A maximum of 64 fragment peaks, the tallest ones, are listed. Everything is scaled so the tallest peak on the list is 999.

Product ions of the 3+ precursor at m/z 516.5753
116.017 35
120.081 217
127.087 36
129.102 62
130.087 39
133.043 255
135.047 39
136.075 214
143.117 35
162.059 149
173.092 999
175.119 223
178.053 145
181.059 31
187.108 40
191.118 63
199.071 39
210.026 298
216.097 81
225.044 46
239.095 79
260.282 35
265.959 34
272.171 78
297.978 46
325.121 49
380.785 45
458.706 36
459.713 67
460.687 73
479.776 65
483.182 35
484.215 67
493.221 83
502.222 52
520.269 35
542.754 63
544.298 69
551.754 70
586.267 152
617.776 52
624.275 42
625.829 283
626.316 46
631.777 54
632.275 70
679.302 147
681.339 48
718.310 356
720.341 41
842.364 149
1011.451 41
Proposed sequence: RTC[+57.0215]YHPTSVC[+57.0215]LPG (prob. 99%)
Theoretical neutral mass: 1546.7021 Da
Explained intensity: 43%
Taxon: Homo sapiens
Measured neutral mass: 1546.704 Da
Annotated peaks:
  173.09 y2
  718.31 b5
  458.71 b7(2+)
  502.22 b8(2+)
  551.75 b9(2+)
  631.78 b10(2+)
  493.22 b8-18(2+)
  542.75 b9-18(2+)
  679.30 b11-18(2+)
  133.04 C(cam) immonium
  136.08 Y immonium
  632.28 b10(2+) isotope

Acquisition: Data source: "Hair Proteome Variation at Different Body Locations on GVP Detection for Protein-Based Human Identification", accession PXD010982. Origin (species): Homo sapiens. The study examines how the hair proteome varies between body locations (head, arm, pubic) and whether this affects detection of genetically variant peptides used for protein-based human identification. Single one-inch hairs from three individuals, four replicate hairs per body location, were analysed by bottom-up proteomics, including one replicate set prepared by protein/DNA co-extraction. The sample: material: hair. Digested with trypsin. Instrument used: Q Exactive. Fragmentation used: HCD.